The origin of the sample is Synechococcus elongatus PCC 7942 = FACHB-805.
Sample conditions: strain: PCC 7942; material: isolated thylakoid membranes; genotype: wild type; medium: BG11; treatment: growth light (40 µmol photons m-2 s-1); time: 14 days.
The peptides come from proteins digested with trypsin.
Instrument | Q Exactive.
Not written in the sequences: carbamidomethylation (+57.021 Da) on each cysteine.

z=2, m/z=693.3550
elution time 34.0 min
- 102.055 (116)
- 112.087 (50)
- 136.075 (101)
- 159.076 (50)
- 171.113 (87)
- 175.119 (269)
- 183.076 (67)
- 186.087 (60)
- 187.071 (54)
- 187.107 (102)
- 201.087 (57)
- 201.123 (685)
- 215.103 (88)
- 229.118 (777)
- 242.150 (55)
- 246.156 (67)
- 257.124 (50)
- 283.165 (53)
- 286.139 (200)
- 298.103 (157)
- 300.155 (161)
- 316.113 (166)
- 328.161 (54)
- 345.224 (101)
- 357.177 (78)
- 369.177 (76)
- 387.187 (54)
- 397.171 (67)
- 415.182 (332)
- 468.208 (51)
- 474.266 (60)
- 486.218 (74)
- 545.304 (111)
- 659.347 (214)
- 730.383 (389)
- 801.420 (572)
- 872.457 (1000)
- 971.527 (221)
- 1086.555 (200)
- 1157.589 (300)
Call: VEADVAAANAEVAR
Assignment confidence: high, 99%
Mods: none
Chemical formula: C57H96N18O22
Precursor mass error: +0.6 ppm
Bond coverage: 12 of 13
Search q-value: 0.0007
Observed mass: 1384.695 Da
Specificity: one end was not made by the enzyme
Annotation: 102.055 -> immonium E; 112.087 -> immonium R-NH3; 159.076 -> int AD-CO; 171.113 -> int VA; 175.119 -> y1; 183.076 -> int EA-H2O; 186.087 -> int AN; 187.071 -> int AD; 187.107 -> int DV-CO; 201.087 -> int EA; 201.123 -> a2; 215.103 -> int DV; 229.118 -> b2; 242.150 -> int VAA; 246.156 -> y2; 257.124 -> int AAN; 286.139 -> int ADV; 298.103 -> int EAD-H2O; 300.155 -> b3; 316.113 -> int EAD; 328.161 -> int AAAN; 345.224 -> y3; 357.177 -> int ADVA; 387.187 -> a4; 397.171 -> b4-H2O; 415.182 -> b4; 474.266 -> y4; 545.304 -> y5; 659.347 -> y6; 730.383 -> y7; 801.420 -> y8; 872.457 -> y9; 971.527 -> y10; 1086.555 -> y11; 1157.589 -> y12